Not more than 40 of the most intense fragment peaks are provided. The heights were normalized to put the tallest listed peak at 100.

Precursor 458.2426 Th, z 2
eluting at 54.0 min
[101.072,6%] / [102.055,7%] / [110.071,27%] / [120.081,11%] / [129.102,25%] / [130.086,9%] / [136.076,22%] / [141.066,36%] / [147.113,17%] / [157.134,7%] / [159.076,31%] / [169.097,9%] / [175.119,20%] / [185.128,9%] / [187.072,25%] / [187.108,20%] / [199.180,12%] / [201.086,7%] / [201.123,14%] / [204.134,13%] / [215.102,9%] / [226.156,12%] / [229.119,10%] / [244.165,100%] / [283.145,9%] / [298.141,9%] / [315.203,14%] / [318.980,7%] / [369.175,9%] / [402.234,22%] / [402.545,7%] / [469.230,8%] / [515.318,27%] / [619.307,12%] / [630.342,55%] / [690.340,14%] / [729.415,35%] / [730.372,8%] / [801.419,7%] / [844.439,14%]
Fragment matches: 147.113 is y1 +K | 244.165 is y2 +P | 315.203 is y3 +A | 402.234 is y4 +S | 515.318 is y5 +L | 630.342 is y6 +D | 729.415 is y7 +V | 844.439 is y8 +D | 187.072 is b2 +AD | 129.102 is y1-H2O | 130.086 is y1-NH3 | 226.156 is y2-H2O | 159.076 is a2 | 169.097 is int AP | 187.108 is int DV-CO | 201.123 is int LS | 215.102 is int DV | 229.119 is int DL
Sequences that fit:
- ADVDLSAPK: 99%
Elemental formula: C39H66N10O15
Calculated monoisotopic mass: 914.4709 Da
Mass error: -0.3 ppm
Bonds covered: 8 of 8
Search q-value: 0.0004
Neutral mass: 914.471 Da
Order not fixed by the main ion series: none

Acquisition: Sample: Sus scrofa domesticus. Peptides were generated by digestion with trypsin. The peptide ions were fragmented by HCD; the mass spectrometer was Q Exactive HF.